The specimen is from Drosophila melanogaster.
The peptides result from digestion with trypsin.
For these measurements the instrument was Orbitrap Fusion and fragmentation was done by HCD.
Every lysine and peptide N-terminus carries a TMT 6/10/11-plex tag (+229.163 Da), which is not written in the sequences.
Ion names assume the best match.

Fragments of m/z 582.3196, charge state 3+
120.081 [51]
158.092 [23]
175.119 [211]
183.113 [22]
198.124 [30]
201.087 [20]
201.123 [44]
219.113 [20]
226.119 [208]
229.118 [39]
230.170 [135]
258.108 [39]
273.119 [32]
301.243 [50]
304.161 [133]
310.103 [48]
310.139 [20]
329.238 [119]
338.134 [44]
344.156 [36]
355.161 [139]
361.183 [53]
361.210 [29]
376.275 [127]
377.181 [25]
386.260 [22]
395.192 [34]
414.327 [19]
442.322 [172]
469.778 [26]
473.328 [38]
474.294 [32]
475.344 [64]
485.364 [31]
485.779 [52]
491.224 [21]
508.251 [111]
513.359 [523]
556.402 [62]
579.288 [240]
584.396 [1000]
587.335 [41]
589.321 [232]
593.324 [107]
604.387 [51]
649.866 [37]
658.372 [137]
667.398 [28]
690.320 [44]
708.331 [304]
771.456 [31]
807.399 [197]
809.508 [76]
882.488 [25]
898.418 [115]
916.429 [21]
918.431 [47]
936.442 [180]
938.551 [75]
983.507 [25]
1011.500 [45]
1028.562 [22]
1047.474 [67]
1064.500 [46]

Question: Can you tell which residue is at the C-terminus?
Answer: Arginine, R.

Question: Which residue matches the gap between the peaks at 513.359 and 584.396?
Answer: gap=71.037; residue=alanine (A); residue mass=71.037

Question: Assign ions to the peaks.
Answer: 175.119 y1, 361.183 y3, 508.251 y4, 579.288 y5, 708.331 y6, 807.399 y7, 936.442 y8, 1064.500 y9, 329.238 b1, 442.322 b2, 513.359 b3, 584.396 b4, 809.508 b6, 938.551 b7, 158.092 y1-NH3, 273.119 y2-NH3, 344.156 y3-NH3, 491.224 y4-NH3, 690.320 y6-H2O, 918.431 y8-H2O, 1047.474 y9-NH3, 301.243 a1, 414.327 a2, 485.364 a3, 556.402 a4, 198.124 int. PQ-CO, 201.087 int. EA, 201.123 int. EV-CO, 219.113 int. AF, 226.119 int. PQ, 229.118 int. EV, 258.108 int. QE, 355.161 int. PQE, 120.081 imm F, 230.170 cleaved tag

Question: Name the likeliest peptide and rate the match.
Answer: VIAAPQEVEAFADR (almost certain)

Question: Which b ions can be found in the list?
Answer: b1, b2, b3, b4, b6 and b7.

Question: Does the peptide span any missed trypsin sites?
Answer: Missed sites: 0.

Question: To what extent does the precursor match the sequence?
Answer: A theoretical m/z of 582.3192 puts the error at +0.6 ppm.